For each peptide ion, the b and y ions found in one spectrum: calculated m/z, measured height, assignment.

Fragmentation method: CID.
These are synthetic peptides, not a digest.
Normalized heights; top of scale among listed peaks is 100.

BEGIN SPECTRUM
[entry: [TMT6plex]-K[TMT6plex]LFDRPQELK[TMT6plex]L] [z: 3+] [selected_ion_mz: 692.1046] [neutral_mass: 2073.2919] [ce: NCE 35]
[294.218 3] "b(1)^2"
[350.760 3] "b(2)^2"
[424.294 4] "b(3)^2"
[478.803 5] "y(6)^2"
[481.807 54] "b(4)^2"
[489.360 11] "y(2)"
[556.853 100] "y(7)^2"
[559.858 30] "b(5)^2"
[587.428 14] "b(1)"
[602.444 25] "y(3)"
[608.384 3] "b(6)^2"
[614.367 6] "y(8)^2"
[672.414 49] "b(7)^2"
[700.512 5] "b(2)"
[731.486 9] "y(4)"
[736.935 32] "b(8)^2"
[744.443 18] "y(10)^2"
[793.477 6] "b(9)^2"
[847.581 4] "b(3)"
[859.545 5] "y(5)"
[956.598 49] "y(6)"
[962.608 82] "b(4)"
[1112.699 10] "y(7)"
[1118.709 3] "b(5)"
[1227.726 3] "y(8)"
END SPECTRUM

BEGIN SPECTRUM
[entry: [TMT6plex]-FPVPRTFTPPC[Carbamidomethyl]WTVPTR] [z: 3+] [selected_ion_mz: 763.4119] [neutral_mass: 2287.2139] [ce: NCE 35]
[373.219 5] "y(3)"
[377.239 24] "b(1)"
[413.760 6] "b(5)^2"
[464.284 2] "b(6)^2"
[472.288 3] "y(4)"
[474.291 2] "b(2)"
[508.753 3] "y(8)^2"
[537.819 2] "b(7)^2"
[557.279 22] "y(9)^2"
[573.360 19] "b(3)"
[588.342 7] "b(8)^2"
[636.869 1] "b(9)^2"
[670.413 1] "b(4)"
[685.395 1] "b(10)^2"
[731.861 3] "y(12)^2"
[809.912 2] "y(13)^2"
[858.450 9] "b(12)^2"
[907.972 1] "y(15)^2"
[908.974 19] "b(13)^2"
[919.445 4] "y(7)"
[956.499 100] "y(16)^2"
[958.508 23] "b(14)^2"
[1016.498 6] "y(8)"
[1057.558 13] "b(16)^2"
[1113.551 16] "y(9)"
[1175.677 3] "b(8)"
[1214.599 2] "y(10)"
[1361.667 1] "y(11)"
[1462.715 4] "y(12)"
END SPECTRUM

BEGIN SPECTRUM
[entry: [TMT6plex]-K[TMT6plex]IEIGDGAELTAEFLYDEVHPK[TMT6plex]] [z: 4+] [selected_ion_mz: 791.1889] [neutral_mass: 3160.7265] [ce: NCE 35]
[237.168 1] "y(2)^2"
[305.697 7] "y(3)^2"
[350.760 2] "b(2)^2"
[355.232 2] "y(4)^2"
[376.276 30] "y(1)"
[415.281 13] "b(3)^2"
[419.753 4] "y(5)^2"
[471.823 6] "b(4)^2"
[473.328 100] "y(2)"
[477.266 3] "y(6)^2"
[558.798 73] "y(7)^2"
[586.358 8] "b(7)^2"
[587.428 4] "b(1)"
[597.656 4] "y(13)^3"
[610.387 32] "y(3)"
[615.340 5] "y(8)^2"
[621.877 13] "b(8)^2"
[640.670 3] "y(14)^3"
[683.356 8] "y(16)^3"
[688.874 3] "y(9)^2"
[700.512 5] "b(2)"
[709.456 12] "y(4)"
[721.698 2] "y(17)^3"
[740.706 7] "y(18)^3"
[742.940 27] "b(10)^2"
[753.396 9] "y(10)^2"
[778.400 10] "y(19)^3"
[829.555 11] "b(3)"
[838.498 7] "y(5)"
[859.109 2] "y(21)^3"
[893.504 46] "b(13)^2"
[895.980 7] "y(13)^2"
[942.639 4] "b(4)"
[953.525 17] "y(6)"
[967.038 27] "b(14)^2"
[996.020 5] "y(15)^2"
[999.660 2] "b(5)"
[1023.580 31] "b(15)^2"
[1024.531 27] "y(16)^2"
[1082.044 1] "y(17)^2"
[1105.111 2] "b(16)^2"
[1110.555 5] "y(18)^2"
[1114.687 6] "b(6)"
[1116.589 12] "y(7)"
[1162.625 20] "b(17)^2"
[1167.097 5] "y(19)^2"
[1227.146 28] "b(18)^2"
[1229.673 4] "y(8)"
[1242.746 2] "b(8)"
[1371.788 1] "b(9)"
[1376.741 2] "y(9)"
[1484.872 1] "b(10)"
[1576.821 1] "y(11)"
END SPECTRUM

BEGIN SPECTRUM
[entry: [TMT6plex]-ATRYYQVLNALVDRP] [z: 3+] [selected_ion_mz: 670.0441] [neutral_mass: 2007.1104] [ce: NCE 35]
[272.172 21] "y(2)"
[279.682 3] "b(3)^2"
[301.207 2] "b(1)"
[361.213 2] "b(4)^2"
[387.199 2] "y(3)"
[402.255 2] "b(2)"
[442.745 4] "b(5)^2"
[449.261 1] "y(8)^2"
[486.267 9] "y(4)"
[498.795 2] "y(9)^2"
[506.774 23] "b(6)^2"
[556.309 24] "b(7)^2"
[558.356 2] "b(3)"
[562.825 2] "y(10)^2"
[599.351 18] "y(5)"
[612.851 26] "b(8)^2"
[644.356 5] "y(11)^2"
[705.391 65] "b(10)^2"
[761.933 46] "b(11)^2"
[784.431 21] "y(7)"
[803.939 3] "y(13)^2"
[811.467 18] "b(12)^2"
[854.462 4] "y(14)^2"
[868.980 100] "b(13)^2"
[884.483 1] "b(5)"
[897.515 16] "y(8)"
[947.031 2] "b(14)^2"
[996.584 10] "y(9)"
[1012.541 4] "b(6)"
[1111.610 4] "b(7)"
[1124.642 1] "y(10)"
[1224.694 3] "b(8)"
[1287.706 1] "y(11)"
[1450.769 1] "y(12)"
END SPECTRUM

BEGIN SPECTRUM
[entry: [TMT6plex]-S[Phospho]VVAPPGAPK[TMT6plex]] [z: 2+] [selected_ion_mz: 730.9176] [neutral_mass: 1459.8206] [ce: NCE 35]
[376.276 8] "y(1)"
[397.169 6] "b(1)"
[398.250 10] "y(6)^2"
[473.328 24] "y(2)"
[483.303 1] "y(8)^2"
[544.366 3] "y(3)"
[595.305 16] "b(3)"
[601.387 10] "y(4)"
[666.343 73] "b(4)"
[698.440 21] "y(5)"
[763.395 1] "b(5)"
[795.493 100] "y(6)"
[860.448 1] "b(6)"
[866.530 16] "y(7)"
[917.469 2] "b(7)"
[965.598 9] "y(8)"
[988.507 10] "b(8)"
[1064.667 6] "y(9)"
[1085.559 2] "b(9)"
END SPECTRUM

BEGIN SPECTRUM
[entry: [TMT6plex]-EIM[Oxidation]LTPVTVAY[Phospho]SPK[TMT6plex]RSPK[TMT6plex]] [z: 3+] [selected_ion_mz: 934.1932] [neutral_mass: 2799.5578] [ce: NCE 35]
[358.734 2] "y(4)^2"
[359.213 19] "b(1)"
[376.276 27] "y(1)"
[472.297 19] "b(2)"
[473.328 34] "y(2)"
[537.363 3] "y(5)^2"
[560.361 11] "y(3)"
[585.890 21] "y(6)^2"
[619.332 14] "b(3)"
[629.406 26] "y(7)^2"
[716.462 25] "y(4)"
[732.416 18] "b(4)"
[750.921 17] "y(8)^2"
[786.439 27] "y(9)^2"
[833.464 38] "b(5)"
[835.973 16] "y(10)^2"
[886.497 100] "y(11)^2"
[936.031 7] "y(12)^2"
[984.558 63] "y(13)^2"
[1029.585 11] "b(7)"
[1035.082 12] "y(14)^2"
[1043.059 18] "b(14)^2"
[1073.719 3] "y(5)"
[1091.624 18] "y(15)^2"
[1121.110 13] "b(15)^2"
[1130.633 8] "b(8)"
[1164.626 14] "b(16)^2"
[1170.772 5] "y(6)"
[1213.152 12] "b(17)^2"
[1221.683 16] "y(17)^2"
[1229.701 9] "b(9)"
[1257.804 11] "y(7)"
[1300.738 5] "b(10)"
[1500.834 4] "y(8)"
[1543.768 3] "b(11)"
[1571.871 3] "y(9)"
[1630.800 2] "b(12)"
END SPECTRUM